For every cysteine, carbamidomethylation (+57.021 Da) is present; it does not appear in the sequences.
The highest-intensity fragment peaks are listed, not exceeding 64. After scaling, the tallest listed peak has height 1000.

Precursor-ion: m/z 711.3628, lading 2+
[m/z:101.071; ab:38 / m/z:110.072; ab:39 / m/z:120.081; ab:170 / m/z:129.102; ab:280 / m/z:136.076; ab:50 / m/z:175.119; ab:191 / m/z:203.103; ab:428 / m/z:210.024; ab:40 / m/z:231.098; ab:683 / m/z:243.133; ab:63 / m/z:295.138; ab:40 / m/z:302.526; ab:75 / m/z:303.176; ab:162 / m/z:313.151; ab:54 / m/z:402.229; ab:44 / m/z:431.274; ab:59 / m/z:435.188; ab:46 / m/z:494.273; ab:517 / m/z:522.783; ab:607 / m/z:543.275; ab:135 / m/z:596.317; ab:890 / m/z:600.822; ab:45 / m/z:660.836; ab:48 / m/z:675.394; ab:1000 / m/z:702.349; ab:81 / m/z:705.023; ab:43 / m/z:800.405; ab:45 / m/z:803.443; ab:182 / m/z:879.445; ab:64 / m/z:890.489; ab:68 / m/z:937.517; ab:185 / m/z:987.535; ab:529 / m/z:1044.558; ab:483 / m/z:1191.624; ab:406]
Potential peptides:
1) TEFGPSQPFKGAR 0.99
Modifications: none; Chemical formula: C64H96N18O19; Monoisotopic mass: 1420.7099 Da; Matched intensity: 86%; Cleavages seen: 10 of 12; Observed mass: 1420.711 Da; Residues the ladder does not order: P8-F9, G11-A12
Assignments:
| m/z | ion |
|---|---|
| 175.119 | y1+ |
| 303.176 | y3+ |
| 431.274 | y4+ |
| 675.394 | y6+ |
| 803.443 | y7+ |
| 402.229 | y7++ |
| 890.489 | y8+ |
| 987.535 | y9+ |
| 494.273 | y9++ |
| 1044.558 | y10+ |
| 522.783 | y10++ |
| 1191.624 | y11+ |
| 596.317 | y11++ |
| 660.836 | y12++ |
| 231.098 | b2+ |
| 435.188 | b4+ |
| 203.103 | a2+ |
| 702.349 | precursor-H2O++ |
| 295.138 | int. PSQ-H2O |
| 313.151 | int. PSQ |
| 101.071 | immonium Q |
| 120.081 | immonium F |

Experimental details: Cleaved with trypsin. The instrument was Q Exactive HF.